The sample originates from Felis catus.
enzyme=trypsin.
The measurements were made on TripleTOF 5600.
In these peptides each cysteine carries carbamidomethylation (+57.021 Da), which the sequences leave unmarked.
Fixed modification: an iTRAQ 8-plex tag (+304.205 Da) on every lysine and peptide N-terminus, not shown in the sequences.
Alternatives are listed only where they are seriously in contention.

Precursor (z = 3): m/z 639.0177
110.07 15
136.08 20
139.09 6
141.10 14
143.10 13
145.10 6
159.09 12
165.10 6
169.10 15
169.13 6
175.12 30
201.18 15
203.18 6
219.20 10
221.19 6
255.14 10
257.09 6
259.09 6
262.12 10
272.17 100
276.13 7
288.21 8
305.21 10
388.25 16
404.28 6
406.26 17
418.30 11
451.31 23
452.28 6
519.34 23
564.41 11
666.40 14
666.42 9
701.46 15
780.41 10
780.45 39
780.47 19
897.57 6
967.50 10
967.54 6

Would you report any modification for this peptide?
No reportable modification.

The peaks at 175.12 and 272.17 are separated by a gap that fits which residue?
A residue mass of 97.05, that of proline (P), matches the observed gap of 97.05.

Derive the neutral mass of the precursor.
Neutral mass: 1914.031 Da; formula: (m/z − 1.00728) × 3.

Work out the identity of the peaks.
175.12 = y1, 272.17 = y2, 967.54 = y9, 406.26 = b1, 519.34 = b2, 666.42 = b3, 780.45 = b4, 255.14 = y2-NH3, 141.10 = int PA-CO, 169.10 = int PA, 262.12 = int FN

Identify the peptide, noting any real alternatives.
* TLFNPAPAIADLDPR | 99%